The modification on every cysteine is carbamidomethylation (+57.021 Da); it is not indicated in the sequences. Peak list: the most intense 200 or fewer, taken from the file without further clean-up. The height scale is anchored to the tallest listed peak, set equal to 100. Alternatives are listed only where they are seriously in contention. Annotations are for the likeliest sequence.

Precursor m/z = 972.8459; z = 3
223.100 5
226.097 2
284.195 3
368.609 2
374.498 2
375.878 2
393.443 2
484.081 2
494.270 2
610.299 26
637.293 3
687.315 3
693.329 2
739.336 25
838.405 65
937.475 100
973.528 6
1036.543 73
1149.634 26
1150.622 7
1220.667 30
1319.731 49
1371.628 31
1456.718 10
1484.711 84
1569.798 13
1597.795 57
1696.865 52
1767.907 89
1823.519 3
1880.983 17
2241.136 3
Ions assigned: int IVA 284.195, y(5) 610.299, b(6) 637.293, y(6) 739.336, y(7) 838.405, y(8) 937.475, y(9) 1036.543, y(10) 1149.634, y(11) 1220.667, y(12) 1319.731, b(12) 1371.628, a(13) 1456.718, b(13) 1484.711, a(14) 1569.798, b(14) 1597.795, b(15) 1696.865, b(16) 1767.907, b(17) 1880.983
Match: VLDGHDVYRSDNLIVALVVVESQYGR (probable, 90%)
Mods: none
Calculated mass: 2915.5141 Da
Error: +0.6 ppm
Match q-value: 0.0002
Protein match: Uncharacterized protein (NVIE_020700, A0A060HME5)
Position in protein: 14-39
Taxon: Nitrososphaera viennensis
Order not shown by the fragments: V1-D6, V7-N12, S22-R26

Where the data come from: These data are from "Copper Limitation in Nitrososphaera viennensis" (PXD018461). The specimen is from Nitrososphaera viennensis EN76. Sample details: strain: EN76; material: cells; treatment: copper limitation (TETA chelator); time: 13 days; extract: TRIzol protein extract. Proteolysis was carried out with trypsin. Recorded on Q Exactive Plus. Charge deconvolution was applied to those fragments whose charge was readable.